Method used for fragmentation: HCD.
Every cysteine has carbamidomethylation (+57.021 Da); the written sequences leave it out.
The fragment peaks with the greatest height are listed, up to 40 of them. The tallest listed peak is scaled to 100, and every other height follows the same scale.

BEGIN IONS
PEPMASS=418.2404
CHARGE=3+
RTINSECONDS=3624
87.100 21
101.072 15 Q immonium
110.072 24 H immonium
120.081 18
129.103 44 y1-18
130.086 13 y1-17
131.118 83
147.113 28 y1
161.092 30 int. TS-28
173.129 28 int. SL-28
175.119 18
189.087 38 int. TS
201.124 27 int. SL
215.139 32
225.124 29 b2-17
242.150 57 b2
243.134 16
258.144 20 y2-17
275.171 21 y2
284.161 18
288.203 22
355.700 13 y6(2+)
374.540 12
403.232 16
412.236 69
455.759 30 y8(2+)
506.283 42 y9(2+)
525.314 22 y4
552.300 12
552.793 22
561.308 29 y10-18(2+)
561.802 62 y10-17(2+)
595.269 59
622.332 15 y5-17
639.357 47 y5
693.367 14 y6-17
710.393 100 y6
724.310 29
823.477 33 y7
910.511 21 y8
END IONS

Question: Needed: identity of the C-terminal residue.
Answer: Lysine, written K.

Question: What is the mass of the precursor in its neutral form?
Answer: Mass (neutral) 1251.699 Da, computed as (m/z − 1.00728) × 3.

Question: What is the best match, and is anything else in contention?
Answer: LQTSLANLHQK
Assignment confidence: confident

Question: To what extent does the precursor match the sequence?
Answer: The calculated value is m/z 418.2385, and the resulting error is +4.7 ppm.

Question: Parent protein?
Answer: eIF-2-alpha kinase GCN2 (EIF2AK4, Q9P2K8), residues 1558 to 1568.

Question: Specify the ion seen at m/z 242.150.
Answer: m/z 242.150 is identified as b2, representing the first 2 residues (LQ), charge 1+.

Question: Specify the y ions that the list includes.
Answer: y1, y2, y4, y5, y6, y7, y8 and y9.